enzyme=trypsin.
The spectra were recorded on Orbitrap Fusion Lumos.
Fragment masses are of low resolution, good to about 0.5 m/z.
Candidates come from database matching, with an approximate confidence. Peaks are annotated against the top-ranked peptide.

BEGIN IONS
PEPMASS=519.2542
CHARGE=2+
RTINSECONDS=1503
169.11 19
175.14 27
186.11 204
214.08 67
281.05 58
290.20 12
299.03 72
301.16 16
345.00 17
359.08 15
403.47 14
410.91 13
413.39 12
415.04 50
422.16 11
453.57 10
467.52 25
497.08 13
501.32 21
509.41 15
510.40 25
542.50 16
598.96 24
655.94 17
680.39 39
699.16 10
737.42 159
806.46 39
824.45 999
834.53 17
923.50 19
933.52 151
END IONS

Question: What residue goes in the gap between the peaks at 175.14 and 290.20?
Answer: That is a gap of 115.06, so it matches aspartate (D) (residue mass 115.03).

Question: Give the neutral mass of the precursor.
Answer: That works out to 1036.494 Da: (m/z − 1.00728) × 2.

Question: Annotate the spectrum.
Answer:
- 175.14: y1
- 290.20: y2
- 680.39: y5
- 737.42: y6
- 824.45: y7
- 214.08: b2
- 806.46: y7-H2O
- 186.11: a2
- 510.40: precursor-H2O++

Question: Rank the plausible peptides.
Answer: NVSGYNLDR
Est. probability: 0.99

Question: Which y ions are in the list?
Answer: y1, y2, y5, y6 and y7.

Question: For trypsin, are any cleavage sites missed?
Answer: Missed cleavages: none.